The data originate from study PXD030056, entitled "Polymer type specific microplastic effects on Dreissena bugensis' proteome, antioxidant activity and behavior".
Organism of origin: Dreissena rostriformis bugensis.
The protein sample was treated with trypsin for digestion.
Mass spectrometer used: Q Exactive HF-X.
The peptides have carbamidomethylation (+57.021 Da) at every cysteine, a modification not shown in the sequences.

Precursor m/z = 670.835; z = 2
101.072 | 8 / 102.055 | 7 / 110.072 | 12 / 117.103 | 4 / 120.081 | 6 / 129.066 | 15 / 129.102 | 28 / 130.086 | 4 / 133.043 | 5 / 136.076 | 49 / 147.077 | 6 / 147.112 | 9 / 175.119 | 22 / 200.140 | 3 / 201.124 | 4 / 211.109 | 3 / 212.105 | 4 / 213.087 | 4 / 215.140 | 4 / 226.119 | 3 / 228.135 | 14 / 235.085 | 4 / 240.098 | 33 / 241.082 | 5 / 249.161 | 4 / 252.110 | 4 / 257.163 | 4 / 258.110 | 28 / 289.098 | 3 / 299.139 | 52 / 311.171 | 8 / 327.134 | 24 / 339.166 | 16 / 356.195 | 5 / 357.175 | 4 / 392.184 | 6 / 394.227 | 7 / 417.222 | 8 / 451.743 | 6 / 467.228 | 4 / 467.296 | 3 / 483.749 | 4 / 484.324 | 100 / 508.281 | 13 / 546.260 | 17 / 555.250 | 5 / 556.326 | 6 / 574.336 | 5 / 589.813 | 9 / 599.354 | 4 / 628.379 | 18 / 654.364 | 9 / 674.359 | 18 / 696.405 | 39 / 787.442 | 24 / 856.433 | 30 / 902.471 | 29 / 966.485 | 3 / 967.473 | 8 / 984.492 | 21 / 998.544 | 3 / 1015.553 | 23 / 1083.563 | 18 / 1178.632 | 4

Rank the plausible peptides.
EQVQCPDPIVR
Probability correct: 99%
Next best: -

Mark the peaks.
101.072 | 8 immonium Q / 102.055 | 7 a1 / 110.072 | 12 unknown / 117.103 | 4 unknown / 120.081 | 6 unknown / 129.066 | 15 unknown / 129.102 | 28 unknown / 130.086 | 4 unknown / 133.043 | 5 immonium C(cam) / 136.076 | 49 unknown / 147.077 | 6 unknown / 147.112 | 9 unknown / 175.119 | 22 y1 / 200.140 | 3 internal QV-CO / 201.124 | 4 unknown / 211.109 | 3 unknown / 212.105 | 4 unknown / 213.087 | 4 internal PD / 215.140 | 4 unknown / 226.119 | 3 unknown / 228.135 | 14 internal QV / 235.085 | 4 unknown / 240.098 | 33 b2-H2O / 241.082 | 5 b2-NH3 / 249.161 | 4 unknown / 252.110 | 4 unknown / 257.163 | 4 y2-NH3 / 258.110 | 28 b2 / 289.098 | 3 internal QC / 299.139 | 52 unknown / 311.171 | 8 unknown / 327.134 | 24 unknown / 339.166 | 16 b3-H2O / 356.195 | 5 internal QVQ / 357.175 | 4 b3 / 392.184 | 6 unknown / 394.227 | 7 unknown / 417.222 | 8 unknown / 451.743 | 6 unknown / 467.228 | 4 b4-H2O / 467.296 | 3 y4-NH3 / 483.749 | 4 y8-H2O++ / 484.324 | 100 y4 / 508.281 | 13 unknown / 546.260 | 17 unknown / 555.250 | 5 unknown / 556.326 | 6 unknown / 574.336 | 5 unknown / 589.813 | 9 unknown / 599.354 | 4 y5 / 628.379 | 18 unknown / 654.364 | 9 unknown / 674.359 | 18 unknown / 696.405 | 39 y6 / 787.442 | 24 unknown / 856.433 | 30 y7 / 902.471 | 29 unknown / 966.485 | 3 y8-H2O / 967.473 | 8 y8-NH3 / 984.492 | 21 y8 / 998.544 | 3 unknown / 1015.553 | 23 unknown / 1083.563 | 18 y9 / 1178.632 | 4 unknown

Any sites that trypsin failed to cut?
None.

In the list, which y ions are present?
y1, y4, y5, y6, y7, y8 and y9.

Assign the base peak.
The ion observed at m/z 484.324 is y4. It represents the last 4 residues (PIVR), charge 1+.